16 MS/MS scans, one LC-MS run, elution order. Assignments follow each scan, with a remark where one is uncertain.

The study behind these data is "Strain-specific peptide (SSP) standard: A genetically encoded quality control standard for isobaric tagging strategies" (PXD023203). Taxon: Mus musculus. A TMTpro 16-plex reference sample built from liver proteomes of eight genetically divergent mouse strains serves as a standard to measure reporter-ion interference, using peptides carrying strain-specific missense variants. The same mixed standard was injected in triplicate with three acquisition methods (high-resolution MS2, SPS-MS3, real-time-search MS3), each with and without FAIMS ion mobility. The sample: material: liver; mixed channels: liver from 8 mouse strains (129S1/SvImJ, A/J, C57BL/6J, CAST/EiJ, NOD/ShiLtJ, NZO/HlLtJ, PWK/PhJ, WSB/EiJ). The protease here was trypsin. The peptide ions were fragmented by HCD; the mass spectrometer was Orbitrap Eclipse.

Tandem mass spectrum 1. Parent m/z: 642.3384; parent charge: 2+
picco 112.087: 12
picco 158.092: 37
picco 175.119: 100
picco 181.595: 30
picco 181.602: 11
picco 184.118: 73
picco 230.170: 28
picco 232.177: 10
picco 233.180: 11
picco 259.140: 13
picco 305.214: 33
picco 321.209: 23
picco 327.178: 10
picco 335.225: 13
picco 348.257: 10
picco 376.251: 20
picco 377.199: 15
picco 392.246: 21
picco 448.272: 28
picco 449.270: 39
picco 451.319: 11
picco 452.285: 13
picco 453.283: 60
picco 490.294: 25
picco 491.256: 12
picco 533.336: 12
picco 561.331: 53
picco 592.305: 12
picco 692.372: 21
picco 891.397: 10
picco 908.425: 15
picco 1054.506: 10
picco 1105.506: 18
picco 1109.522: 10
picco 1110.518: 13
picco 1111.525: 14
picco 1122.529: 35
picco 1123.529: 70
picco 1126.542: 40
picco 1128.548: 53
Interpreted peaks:
175.119,y1
491.256,y4
592.305,y5
908.425,y8
376.251,b1
490.294,b2
561.331,b3
692.372,b4
158.092,y1-NH3
259.140,y2-NH3
891.397,y8-NH3
348.257,a1
533.336,a3
112.087,immonium R-NH3
305.214,whole tag
Best hit: (tmtpro)-ANAMTSQTR
Conf.: 99%
Alternative assignments: none

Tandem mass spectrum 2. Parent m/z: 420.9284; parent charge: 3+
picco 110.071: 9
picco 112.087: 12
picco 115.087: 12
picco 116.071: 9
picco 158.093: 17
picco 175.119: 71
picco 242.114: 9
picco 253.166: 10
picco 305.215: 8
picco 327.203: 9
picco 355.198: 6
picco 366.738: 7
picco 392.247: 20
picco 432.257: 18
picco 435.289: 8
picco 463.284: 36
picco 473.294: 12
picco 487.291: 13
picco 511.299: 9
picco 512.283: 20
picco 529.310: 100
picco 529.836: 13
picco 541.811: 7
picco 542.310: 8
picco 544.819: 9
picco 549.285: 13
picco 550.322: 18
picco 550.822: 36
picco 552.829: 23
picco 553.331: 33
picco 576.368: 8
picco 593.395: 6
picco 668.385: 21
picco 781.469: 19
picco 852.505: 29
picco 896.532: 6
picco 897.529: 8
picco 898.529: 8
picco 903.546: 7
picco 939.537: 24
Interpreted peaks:
175.119,y1
432.257,y4
529.310,y5
392.247,b1
463.284,b2
576.368,b3
366.738,b4²⁺
487.291,b7²⁺
158.093,y1-NH3
511.299,y5-H2O
512.283,y5-NH3
668.385,y6-NH3
781.469,y7-NH3
852.505,y8-NH3
435.289,a2
242.114,internal PSG
355.198,internal PSGL
112.087,immonium R-NH3
305.215,whole tag
Best hit: (tmtpro)-SALRPSGLR
Conf.: 99%
Alternative assignments: none

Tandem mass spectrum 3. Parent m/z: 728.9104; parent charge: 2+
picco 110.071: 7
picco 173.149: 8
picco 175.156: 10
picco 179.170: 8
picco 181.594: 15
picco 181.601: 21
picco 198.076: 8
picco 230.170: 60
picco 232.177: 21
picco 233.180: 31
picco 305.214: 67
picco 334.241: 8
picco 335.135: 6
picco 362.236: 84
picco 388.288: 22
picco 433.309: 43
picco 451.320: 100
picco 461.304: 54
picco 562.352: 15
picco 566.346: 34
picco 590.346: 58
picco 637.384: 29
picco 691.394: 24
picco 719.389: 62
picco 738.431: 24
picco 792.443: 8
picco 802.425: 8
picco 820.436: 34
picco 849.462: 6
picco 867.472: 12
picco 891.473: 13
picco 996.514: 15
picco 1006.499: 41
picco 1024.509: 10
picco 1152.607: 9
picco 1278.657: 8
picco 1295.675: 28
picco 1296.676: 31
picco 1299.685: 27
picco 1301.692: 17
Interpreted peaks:
451.320,y1
566.346,y2
637.384,y3
738.431,y4
867.472,y5
996.514,y6
362.236,b1
461.304,b2
590.346,b3
719.389,b4
820.436,b5
891.473,b6
1006.499,b7
849.462,y5-H2O
802.425,b5-H2O
334.241,a1
433.309,a2
562.352,a3
691.394,a4
792.443,a5
305.214,whole tag
Best hit: (tmtpro)-GVEETADK(tmtpro)
Conf.: 99%
Alternative assignments: none

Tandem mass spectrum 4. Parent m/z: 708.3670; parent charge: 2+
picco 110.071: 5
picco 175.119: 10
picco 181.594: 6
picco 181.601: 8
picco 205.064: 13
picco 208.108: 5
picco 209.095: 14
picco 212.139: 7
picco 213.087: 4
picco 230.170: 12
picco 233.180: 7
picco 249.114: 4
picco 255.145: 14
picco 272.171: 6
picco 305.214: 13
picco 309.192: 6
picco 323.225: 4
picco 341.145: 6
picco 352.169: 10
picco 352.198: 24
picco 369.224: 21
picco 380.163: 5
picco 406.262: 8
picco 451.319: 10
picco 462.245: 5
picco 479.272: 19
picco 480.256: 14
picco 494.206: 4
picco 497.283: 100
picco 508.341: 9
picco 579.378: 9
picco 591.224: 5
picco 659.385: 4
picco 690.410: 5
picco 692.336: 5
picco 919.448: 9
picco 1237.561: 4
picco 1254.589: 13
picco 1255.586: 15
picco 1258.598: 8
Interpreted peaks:
175.119,y1
272.171,y2
369.224,y3
497.283,y4
406.262,b1
919.448,b5
255.145,y2-NH3
352.198,y3-NH3
479.272,y4-H2O
480.256,y4-NH3
692.336,y6-NH3
213.087,internal DP
341.145,internal PDQ
305.214,whole tag
Best hit: (tmtpro)-TWDPDQPPR
Conf.: 99%
Alternative assignments: none

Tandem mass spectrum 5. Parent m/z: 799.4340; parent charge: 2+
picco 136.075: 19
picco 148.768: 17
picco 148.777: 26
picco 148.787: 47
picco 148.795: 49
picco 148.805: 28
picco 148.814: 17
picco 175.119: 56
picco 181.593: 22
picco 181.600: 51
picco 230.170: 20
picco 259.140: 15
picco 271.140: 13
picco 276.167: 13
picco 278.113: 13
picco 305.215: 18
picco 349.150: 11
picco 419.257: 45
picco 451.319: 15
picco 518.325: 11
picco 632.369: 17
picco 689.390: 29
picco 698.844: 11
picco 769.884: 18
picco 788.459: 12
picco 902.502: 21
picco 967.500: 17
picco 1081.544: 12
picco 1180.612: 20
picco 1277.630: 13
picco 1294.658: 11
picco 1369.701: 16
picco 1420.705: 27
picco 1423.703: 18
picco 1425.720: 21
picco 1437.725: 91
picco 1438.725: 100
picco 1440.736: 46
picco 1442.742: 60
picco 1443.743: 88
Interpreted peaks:
175.119,y1
276.167,y2
419.257,b1
518.325,b2
632.369,b3
689.390,b4
788.459,b5
902.502,b6
259.140,y2-NH3
271.140,internal VNG
349.150,internal NYA
136.075,immonium Y
305.215,whole tag
Best hit: (tmtpro)-NVNGVNYASVTR
Conf.: 99%
Alternative assignments: none

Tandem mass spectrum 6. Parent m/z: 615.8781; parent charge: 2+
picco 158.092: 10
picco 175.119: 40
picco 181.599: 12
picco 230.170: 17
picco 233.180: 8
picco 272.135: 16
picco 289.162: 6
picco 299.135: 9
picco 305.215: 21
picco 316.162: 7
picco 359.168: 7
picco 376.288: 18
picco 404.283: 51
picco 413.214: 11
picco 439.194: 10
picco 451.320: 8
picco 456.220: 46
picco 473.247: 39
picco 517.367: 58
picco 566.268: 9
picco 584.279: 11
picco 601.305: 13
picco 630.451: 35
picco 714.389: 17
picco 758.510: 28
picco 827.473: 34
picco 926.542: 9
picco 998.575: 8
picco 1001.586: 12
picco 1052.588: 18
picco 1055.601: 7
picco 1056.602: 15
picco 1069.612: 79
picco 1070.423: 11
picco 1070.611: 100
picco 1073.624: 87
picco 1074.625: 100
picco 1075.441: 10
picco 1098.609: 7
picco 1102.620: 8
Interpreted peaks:
175.119,y1
289.162,y2
473.247,y4
601.305,y5
714.389,y6
827.473,y7
404.283,b1
517.367,b2
630.451,b3
758.510,b4
158.092,y1-NH3
272.135,y2-NH3
359.168,y3-NH3
456.220,y4-NH3
584.279,y5-NH3
376.288,a1
299.135,internal PSN
305.215,whole tag
Best hit: (tmtpro)-VLIQPSNR
Conf.: 99%
Alternative assignments: none

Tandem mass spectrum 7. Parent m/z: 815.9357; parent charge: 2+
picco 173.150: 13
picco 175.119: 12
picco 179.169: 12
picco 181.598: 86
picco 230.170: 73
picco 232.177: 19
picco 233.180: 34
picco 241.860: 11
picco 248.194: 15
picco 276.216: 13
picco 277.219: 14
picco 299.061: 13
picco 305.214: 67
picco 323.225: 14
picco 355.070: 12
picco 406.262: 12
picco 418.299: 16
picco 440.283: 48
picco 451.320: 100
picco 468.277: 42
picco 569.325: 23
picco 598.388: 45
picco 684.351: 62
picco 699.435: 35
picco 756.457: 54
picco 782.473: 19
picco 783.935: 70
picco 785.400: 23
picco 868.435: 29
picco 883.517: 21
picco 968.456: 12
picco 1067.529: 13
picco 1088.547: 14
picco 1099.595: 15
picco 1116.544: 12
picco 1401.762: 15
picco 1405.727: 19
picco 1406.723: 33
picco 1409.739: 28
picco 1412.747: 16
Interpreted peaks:
451.320,y1
598.388,y2
699.435,y3
468.277,b1
569.325,b2
684.351,b3
785.400,b4
782.473,y4-CH4SO
883.517,y5-CH4SO
1099.595,y7-CH4SO
868.435,b5-CH4SO
440.283,a1
783.935,p-CH4SO²⁺
305.214,whole tag
Best hit: (tmtpro)-YTDTM(ox)TFK(tmtpro)
Conf.: 99%
Alternative assignments: none

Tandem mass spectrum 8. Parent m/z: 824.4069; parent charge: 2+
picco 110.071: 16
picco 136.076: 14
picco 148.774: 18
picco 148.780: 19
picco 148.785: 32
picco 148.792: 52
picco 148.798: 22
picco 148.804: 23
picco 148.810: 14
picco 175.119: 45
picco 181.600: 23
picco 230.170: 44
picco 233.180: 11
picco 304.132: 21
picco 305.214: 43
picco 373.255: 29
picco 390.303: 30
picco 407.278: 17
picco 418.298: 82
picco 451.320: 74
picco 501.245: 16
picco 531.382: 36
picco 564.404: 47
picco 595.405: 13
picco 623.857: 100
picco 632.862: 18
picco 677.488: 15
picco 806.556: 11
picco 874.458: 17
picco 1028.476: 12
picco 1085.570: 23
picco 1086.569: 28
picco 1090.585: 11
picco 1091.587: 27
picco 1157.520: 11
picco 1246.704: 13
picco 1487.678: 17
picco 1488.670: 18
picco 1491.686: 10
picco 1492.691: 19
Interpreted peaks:
175.119,y1
501.245,y3
1028.476,y9
1157.520,y10
136.076,immonium Y
305.214,whole tag
Best hit: (tmtpro)-WEQAGAAEYYR
Conf.: 90%
Alternative assignments: none

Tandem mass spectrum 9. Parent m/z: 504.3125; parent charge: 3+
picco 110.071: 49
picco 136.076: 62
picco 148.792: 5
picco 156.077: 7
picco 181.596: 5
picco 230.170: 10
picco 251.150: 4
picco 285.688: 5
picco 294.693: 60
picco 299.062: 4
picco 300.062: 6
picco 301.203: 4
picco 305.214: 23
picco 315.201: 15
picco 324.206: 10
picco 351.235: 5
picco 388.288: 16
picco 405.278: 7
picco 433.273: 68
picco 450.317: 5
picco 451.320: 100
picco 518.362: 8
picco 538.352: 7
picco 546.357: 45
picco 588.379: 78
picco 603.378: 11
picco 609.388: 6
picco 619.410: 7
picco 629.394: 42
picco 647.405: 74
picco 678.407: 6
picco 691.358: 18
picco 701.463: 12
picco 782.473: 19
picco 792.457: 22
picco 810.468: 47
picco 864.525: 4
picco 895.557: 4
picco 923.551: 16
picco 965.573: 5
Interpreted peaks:
451.320,y1
588.379,y2
294.693,y2²⁺
701.463,y3
351.235,y3²⁺
864.525,y4
965.573,y5
433.273,b1
546.357,b2
647.405,b3
810.468,b4
923.551,b5
629.394,b3-H2O
792.457,b4-H2O
405.278,a1
518.362,a2
619.410,a3
782.473,a4
895.557,a5
251.150,internal IH
110.071,immonium H
136.076,immonium Y
305.214,whole tag
Best hit: (tmtpro)-QLTYIHK(tmtpro)
Conf.: 99%
Alternative assignments: none

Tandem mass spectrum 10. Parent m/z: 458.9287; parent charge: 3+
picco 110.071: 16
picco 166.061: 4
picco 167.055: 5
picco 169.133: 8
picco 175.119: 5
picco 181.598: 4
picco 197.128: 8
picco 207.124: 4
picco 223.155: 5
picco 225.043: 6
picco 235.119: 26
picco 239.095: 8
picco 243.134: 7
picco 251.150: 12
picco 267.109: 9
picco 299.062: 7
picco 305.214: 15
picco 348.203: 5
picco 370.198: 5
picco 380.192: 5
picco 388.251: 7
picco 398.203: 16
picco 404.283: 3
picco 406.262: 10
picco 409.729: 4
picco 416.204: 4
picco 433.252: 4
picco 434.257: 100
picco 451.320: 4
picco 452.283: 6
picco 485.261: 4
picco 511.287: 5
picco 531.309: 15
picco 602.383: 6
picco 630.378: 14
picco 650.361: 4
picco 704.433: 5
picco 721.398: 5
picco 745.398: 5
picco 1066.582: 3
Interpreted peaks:
398.203,y3
511.287,y4
745.398,y6
434.257,b1
531.309,b2
630.378,b3
243.134,y2-H2O
380.192,y3-H2O
406.262,a1
602.383,a3
169.133,internal PV-CO
197.128,internal PV
207.124,internal PH-CO
223.155,internal HL-CO
235.119,internal PH
251.150,internal HL
267.109,internal HE
348.203,internal PHL
485.261,internal PHLH
110.071,immonium H
305.214,whole tag
Best hit: (tmtpro)-EPVPHLHEL
Conf.: 99%
Alternative assignments: none

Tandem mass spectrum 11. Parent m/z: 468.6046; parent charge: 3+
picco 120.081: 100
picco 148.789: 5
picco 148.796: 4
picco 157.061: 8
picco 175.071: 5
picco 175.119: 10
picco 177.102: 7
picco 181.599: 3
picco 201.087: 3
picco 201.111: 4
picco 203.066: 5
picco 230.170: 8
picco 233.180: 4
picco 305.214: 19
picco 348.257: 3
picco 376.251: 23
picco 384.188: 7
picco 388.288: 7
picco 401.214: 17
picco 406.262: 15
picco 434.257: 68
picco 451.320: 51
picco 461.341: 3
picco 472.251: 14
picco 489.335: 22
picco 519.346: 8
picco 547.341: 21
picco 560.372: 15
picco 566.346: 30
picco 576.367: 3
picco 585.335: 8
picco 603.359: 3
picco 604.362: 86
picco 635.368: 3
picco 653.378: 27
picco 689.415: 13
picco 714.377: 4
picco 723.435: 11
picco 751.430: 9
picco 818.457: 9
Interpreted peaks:
451.320,y1
566.346,y2
653.378,y3
434.257,b1
547.341,b2
604.362,b3
751.430,b4
635.368,y3-H2O
406.262,a1
519.346,a2
576.367,a3
723.435,a4
175.071,internal SD-CO
203.066,internal SD
120.081,immonium F
305.214,whole tag
Best hit: (tmtpro)-EIGFSDK(tmtpro)
Conf.: 99%
Alternative assignments: none

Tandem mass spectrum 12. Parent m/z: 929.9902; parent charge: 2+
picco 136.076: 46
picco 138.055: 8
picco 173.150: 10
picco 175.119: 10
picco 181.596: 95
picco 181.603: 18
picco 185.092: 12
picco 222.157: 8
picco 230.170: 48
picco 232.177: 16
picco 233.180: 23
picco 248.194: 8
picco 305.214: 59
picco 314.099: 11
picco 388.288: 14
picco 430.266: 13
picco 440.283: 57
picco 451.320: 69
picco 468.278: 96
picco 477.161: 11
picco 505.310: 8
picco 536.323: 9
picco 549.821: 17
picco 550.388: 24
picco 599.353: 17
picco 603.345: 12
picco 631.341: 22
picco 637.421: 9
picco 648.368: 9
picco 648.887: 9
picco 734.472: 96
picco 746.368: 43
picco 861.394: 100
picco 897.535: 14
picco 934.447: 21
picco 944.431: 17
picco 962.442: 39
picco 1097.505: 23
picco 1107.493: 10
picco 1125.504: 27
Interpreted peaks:
451.320,y1
550.388,y2
637.421,y3
734.472,y4
897.535,y5
468.278,b1
631.341,b2
746.368,b3
861.394,b4
962.442,b5
1125.504,b6
944.431,b5-H2O
1107.493,b6-H2O
440.283,a1
603.345,a2
934.447,a5
1097.505,a6
185.092,internal PS
136.076,immonium Y
305.214,whole tag
Best hit: (tmtpro)-YYDDTYPSVK(tmtpro)
Conf.: 99%
Alternative assignments: none

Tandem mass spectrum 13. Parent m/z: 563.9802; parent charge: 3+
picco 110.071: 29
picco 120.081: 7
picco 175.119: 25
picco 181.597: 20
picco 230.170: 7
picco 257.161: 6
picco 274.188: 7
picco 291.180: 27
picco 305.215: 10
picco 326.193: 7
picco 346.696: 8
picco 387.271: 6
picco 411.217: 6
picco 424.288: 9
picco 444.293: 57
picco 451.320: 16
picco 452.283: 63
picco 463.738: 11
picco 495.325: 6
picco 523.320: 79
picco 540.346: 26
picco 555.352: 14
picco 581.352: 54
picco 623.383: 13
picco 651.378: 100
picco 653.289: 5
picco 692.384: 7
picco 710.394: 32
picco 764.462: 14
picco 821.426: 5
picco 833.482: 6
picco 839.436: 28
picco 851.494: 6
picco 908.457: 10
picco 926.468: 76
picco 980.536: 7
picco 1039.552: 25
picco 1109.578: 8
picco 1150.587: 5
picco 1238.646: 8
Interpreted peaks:
175.119,y1
274.188,y2
387.271,y3
444.293,y4
581.352,y5
291.180,y5²⁺
710.394,y6
839.436,y7
926.468,y8
463.738,y8²⁺
1039.552,y9
1238.646,y11
452.283,b1
523.320,b2
651.378,b3
764.462,b4
851.494,b5
980.536,b6
1109.578,b7
257.161,y2-NH3
692.384,y6-H2O
346.696,y6-H2O²⁺
821.426,y7-H2O
411.217,y7-H2O²⁺
908.457,y8-H2O
1150.587,y10-NH3
833.482,b5-H2O
424.288,a1
495.325,a2
623.383,a3
110.071,immonium H
120.081,immonium F
305.215,whole tag
Best hit: (tmtpro)-FAQLSEEHGIVR
Conf.: 99%
Alternative assignments: none

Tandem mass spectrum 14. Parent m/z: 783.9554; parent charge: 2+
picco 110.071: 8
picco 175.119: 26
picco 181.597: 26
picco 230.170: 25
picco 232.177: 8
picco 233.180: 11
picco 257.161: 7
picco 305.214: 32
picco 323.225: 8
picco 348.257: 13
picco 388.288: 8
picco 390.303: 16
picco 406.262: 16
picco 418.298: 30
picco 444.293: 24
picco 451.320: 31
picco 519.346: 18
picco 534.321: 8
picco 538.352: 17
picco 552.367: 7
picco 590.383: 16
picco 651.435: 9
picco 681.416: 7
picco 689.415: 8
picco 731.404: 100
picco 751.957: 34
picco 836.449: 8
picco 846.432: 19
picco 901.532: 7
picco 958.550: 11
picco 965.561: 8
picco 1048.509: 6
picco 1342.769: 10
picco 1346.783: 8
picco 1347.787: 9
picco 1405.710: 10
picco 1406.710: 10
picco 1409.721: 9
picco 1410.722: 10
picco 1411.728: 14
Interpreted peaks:
451.320,y1
538.352,y2
651.435,y3
901.532,y5
418.298,b1
519.346,b2
689.415,b4-CH4SO
965.561,b6-CH4SO
390.303,a1
751.957,p-CH4SO²⁺
305.214,whole tag
Best hit: (tmtpro)-LTM(ox)SYLSK(tmtpro)
Conf.: 99%
Alternative assignments: none

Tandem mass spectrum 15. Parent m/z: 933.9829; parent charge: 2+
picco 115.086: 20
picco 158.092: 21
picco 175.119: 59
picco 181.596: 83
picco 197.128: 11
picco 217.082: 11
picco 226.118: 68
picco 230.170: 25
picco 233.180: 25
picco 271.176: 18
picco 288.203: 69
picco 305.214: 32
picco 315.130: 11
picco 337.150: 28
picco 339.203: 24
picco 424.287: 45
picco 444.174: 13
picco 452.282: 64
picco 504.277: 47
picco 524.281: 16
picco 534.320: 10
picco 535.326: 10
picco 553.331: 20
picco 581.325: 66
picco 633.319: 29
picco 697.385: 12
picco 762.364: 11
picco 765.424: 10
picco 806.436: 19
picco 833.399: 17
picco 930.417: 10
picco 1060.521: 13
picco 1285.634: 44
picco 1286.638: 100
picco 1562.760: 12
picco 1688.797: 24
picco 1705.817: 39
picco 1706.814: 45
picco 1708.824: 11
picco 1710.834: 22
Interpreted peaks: none made
Best hit: none found
A peptide near this m/z would explain some peaks: (tmtpro)-FEPQINAEESEIR (2+), giving y1 175.119, y2 288.203, y4 504.277, b2 581.325, y5 633.319, y6 762.364, b4 806.436, y7 833.399, y9 1060.521, y11 1285.634

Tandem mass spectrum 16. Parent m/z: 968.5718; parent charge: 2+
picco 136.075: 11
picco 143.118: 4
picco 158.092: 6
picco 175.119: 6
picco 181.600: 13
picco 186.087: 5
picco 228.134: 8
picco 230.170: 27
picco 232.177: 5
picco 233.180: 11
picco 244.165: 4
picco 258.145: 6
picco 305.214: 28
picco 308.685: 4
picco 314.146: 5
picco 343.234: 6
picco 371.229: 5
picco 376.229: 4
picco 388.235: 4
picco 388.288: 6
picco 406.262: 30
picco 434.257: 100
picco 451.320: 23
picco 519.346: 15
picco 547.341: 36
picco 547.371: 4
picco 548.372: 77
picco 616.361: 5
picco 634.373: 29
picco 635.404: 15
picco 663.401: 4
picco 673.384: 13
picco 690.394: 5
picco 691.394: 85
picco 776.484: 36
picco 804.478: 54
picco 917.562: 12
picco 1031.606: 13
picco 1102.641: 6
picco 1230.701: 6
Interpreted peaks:
451.320,y1
548.372,y2
635.404,y3
434.257,b1
547.341,b2
634.373,b3
691.394,b4
804.478,b5
917.562,b6
1031.606,b7
1102.641,b8
1230.701,b9
616.361,b3-H2O
673.384,b4-H2O
406.262,a1
519.346,a2
663.401,a4
776.484,a5
158.092,internal NA-CO
186.087,internal NA
228.134,internal IN
258.145,internal ISG
314.146,internal NAQ
371.229,internal ISGI
305.214,whole tag
Best hit: (tmtpro)-EISGIINAQASPK(tmtpro)
Conf.: 99%
Alternative assignments: none